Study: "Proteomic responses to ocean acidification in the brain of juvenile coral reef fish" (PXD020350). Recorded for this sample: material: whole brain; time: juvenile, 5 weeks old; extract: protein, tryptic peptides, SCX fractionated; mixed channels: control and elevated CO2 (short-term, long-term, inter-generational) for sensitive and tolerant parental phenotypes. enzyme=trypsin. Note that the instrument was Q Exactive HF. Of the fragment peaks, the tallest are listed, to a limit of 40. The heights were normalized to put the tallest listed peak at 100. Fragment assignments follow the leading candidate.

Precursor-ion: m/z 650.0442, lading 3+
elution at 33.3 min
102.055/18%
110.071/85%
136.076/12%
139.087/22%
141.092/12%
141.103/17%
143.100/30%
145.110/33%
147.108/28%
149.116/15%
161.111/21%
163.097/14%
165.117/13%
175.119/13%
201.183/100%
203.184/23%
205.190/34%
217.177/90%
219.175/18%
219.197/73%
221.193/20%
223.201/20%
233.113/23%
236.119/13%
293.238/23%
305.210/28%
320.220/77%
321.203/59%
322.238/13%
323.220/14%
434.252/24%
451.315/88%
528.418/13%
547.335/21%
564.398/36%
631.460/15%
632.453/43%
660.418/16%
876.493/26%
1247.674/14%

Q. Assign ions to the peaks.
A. 451.315 -> y1, 564.398 -> y2, 434.252 -> b1, 547.335 -> b2, 660.418 -> b3, 876.493 -> b5, 102.055 -> imm E, 110.071 -> imm H, 305.210 -> cleaved tag

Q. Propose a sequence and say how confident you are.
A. [iTRAQ8plex]-ELLSEIEEHLK[iTRAQ8plex]
Match confidence: 0.99

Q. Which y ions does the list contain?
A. y1 and y2.

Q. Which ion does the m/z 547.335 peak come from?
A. Assignment for m/z 547.335: b2, i.e. the first 2 residues (EL), charge 1+.